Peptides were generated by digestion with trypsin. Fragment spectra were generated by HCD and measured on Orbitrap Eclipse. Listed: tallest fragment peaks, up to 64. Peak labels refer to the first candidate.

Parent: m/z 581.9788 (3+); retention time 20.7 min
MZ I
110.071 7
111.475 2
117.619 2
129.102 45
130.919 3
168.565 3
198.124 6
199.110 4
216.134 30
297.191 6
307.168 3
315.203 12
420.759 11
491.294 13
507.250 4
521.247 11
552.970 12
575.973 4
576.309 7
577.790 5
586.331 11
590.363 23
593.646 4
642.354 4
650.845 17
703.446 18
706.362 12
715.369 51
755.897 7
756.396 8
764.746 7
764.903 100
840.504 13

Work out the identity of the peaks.
imm(H) at 110.071; b2-H2O at 198.124; b2-NH3 at 199.110; b2 at 216.134; b3-H2O at 297.191; b3 at 315.203; y7^2 at 420.759; y4 at 491.294; b9^2 at 521.247; y14^3 at 552.970; prec-H2O^3 at 575.973; prec-NH3^3 at 576.309; b10^2 at 577.790; y10^2 at 586.331; y5 at 590.363; y11^2 at 650.845; y6 at 703.446; y12-H2O^2 at 706.362; y12^2 at 715.369; y13-H2O^2 at 755.897; y13-NH3^2 at 756.396; y13^2 at 764.903; y7 at 840.504

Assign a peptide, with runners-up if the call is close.
SKVEETTEHLVTKSR (0.99)